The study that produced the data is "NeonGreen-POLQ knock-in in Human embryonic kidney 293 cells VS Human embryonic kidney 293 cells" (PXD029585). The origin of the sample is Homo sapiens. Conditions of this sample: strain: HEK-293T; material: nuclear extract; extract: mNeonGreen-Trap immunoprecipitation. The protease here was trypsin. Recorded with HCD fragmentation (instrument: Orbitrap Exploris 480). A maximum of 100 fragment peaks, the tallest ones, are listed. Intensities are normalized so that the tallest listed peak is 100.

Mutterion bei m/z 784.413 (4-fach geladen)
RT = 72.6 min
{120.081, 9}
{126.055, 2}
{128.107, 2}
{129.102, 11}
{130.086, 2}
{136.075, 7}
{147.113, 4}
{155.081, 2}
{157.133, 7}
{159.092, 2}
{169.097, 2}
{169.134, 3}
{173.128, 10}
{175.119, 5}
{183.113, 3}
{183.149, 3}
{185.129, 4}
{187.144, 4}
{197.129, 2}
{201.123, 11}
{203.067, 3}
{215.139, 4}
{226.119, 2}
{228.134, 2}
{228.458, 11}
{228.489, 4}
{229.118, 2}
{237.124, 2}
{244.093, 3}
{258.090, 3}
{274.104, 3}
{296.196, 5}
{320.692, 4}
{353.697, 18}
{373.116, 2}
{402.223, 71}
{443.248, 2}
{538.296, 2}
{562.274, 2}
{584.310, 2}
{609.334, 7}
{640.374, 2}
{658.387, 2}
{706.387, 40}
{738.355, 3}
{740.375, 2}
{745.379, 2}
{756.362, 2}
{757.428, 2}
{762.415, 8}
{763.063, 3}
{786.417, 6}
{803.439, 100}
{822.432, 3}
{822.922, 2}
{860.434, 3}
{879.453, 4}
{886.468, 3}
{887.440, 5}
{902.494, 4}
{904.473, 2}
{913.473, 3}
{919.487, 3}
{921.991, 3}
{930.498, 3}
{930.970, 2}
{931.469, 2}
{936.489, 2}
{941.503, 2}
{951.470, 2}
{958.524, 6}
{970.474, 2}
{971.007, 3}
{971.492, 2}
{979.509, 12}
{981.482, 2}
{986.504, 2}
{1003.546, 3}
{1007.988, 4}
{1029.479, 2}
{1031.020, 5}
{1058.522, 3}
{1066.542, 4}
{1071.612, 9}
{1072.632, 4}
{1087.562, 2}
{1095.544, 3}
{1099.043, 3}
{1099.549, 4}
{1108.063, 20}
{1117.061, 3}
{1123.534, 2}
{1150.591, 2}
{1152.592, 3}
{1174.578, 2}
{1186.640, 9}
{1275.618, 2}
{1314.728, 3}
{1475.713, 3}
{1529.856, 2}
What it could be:
1. VTLEYRPVIDKTLNEADCATVPPAIRSY (confidence 99%)
Modifications: none
Molecular formula: C139H224N36O44S
Calculated mass: 3133.6118 Da
Cleavages seen: 18 of 27
Protein: Succinate dehydrogenase [ubiquinone] flavoprotein subunit, mitochondrial (SDHA, P31040)
Protein positions: 637-664
Order not shown by the fragments: V1-T2, L3-E4, Y5-R6, P7-V8, L13-E15, I25-Y28
Fragment ions:
136.075  immonium Y
157.133  int AI-CO
169.097  int PA
169.134  int PV-CO
173.128  a(2)
183.113  b(2)-H2O
185.129  int AI
187.144  int TL-CO
197.129  int PV
201.123  b(2)
215.139  int TL
228.134  int LN
229.118  int ID
244.093  int NE
296.196  b(3)-H2O
353.697  y(6)++
402.223  y(7)++
443.248  b(4)
538.296  y(4)
609.334  y(5)
706.387  y(6)
738.355  y(14)-NH3++
745.379  b(6)-NH3
762.415  b(6)
786.417  y(7)-NH3
803.439  y(7)
860.434  y(16)++
886.468  b(15)++
902.494  y(8)
913.473  b(16)-NH3++
921.991  b(16)++
941.503  b(8)-NH3
958.524  b(8)
971.007  b(17)-NH3++
979.509  b(17)++
1003.546  y(9)
1031.020  b(18)++
1066.542  b(19)++
1071.612  b(9)
1108.063  b(20)-H2O++
1117.061  b(20)++
1186.640  b(10)
1275.618  y(12)-NH3
1314.728  b(11)